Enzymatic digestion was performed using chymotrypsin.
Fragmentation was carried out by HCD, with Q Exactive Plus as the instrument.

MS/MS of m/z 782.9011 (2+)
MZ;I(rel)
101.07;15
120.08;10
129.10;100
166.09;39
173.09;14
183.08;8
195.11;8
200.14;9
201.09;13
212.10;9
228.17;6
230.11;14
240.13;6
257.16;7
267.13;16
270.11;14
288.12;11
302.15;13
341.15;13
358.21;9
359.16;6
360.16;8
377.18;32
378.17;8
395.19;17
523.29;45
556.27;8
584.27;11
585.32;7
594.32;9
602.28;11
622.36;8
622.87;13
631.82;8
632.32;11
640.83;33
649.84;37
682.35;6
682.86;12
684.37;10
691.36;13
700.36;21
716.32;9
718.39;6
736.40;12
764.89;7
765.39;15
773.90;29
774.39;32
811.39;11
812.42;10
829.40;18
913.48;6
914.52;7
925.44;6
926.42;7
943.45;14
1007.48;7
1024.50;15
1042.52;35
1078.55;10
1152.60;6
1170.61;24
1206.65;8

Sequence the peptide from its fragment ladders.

Taking the precursor at m/z 782.9011 with its charge of 2+, we get a neutral mass of 1563.788 Da.

Beginning at water plus a proton (19.018), read the y ions from the C-terminus:
y1 166.09: +147.07 = F
y2 267.13: +101.04 = T
y3 395.19: +128.06 = Q
y4 523.29: +128.10 = K
y5 622.36: +99.07 = V
y6 736.40: +114.04 = N
y(n) 1078.55: +342.15 = a gap (residues unknown)
y(n) 1206.65: +128.10 = K
Last y ion to whole peptide (MH+): 358.14 = a gap (residues unknown)

b series, N-terminal end first, starting from the mass of a proton (1.007):
b2 201.09: +200.08 = a gap consistent with A + E
b3 288.12: +87.03 = S
b4 359.16: +71.04 = A
b6 602.28: +243.12 = a gap consistent with D + K, or G + W, or R + S
b7 716.32: +114.04 = N
b8 829.40: +113.08 = L/I
b9 943.45: +114.05 = N
b10 1042.52: +99.07 = V
b11 1170.61: +128.09 = K
From the last b ion up to MH+ less water: 376.17 = a gap (residues unknown)

Across the two ladders, b 602.28 to the complement of y 1078.55: 115.03 = D

What the steps support is (200.08 Da)SAKDNLNVKQTF; they leave the rest open. Read L as L or I.

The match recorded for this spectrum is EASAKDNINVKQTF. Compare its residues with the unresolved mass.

EA accounts for the 200.08 gap (calc. 200.080).
Peptide mass: 1563.789 Da (calculated).

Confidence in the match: near certain, 99%
Fragment annotation: [(101.07, "immonium Q"), (120.08, "immonium F"), (166.09, "y1"), (173.09, "a2"), (183.08, "b2-H2O"), (200.14, "int. AK"), (201.09, "b2"), (212.10, "int. QT-H2O"), (228.17, "int. VK"), (230.11, "int. QT"), (257.16, "int. KQ"), (267.13, "y2"), (270.11, "b3-H2O"), (288.12, "b3"), (341.15, "b4-H2O"), (358.21, "int. KQT"), (359.16, "b4"), (377.18, "y3-H2O"), (395.19, "y3"), (523.29, "y4"), (584.27, "b6-H2O"), (602.28, "b6"), (622.36, "y5"), (640.83, "b12-H2O 2+"), (649.84, "b12 2+"), (682.86, "y12 2+"), (691.36, "b13-H2O 2+"), (700.36, "b13 2+"), (716.32, "b7"), (718.39, "y13 2+"), (736.40, "y6"), (773.90, "precursor-H2O 2+"), (774.39, "precursor-NH3 2+"), (811.39, "b8-H2O"), (829.40, "b8"), (925.44, "b9-H2O"), (926.42, "b9-NH3"), (943.45, "b9"), (1024.50, "b10-H2O"), (1042.52, "b10"), (1078.55, "y9"), (1152.60, "b11-H2O"), (1170.61, "b11"), (1206.65, "y10")]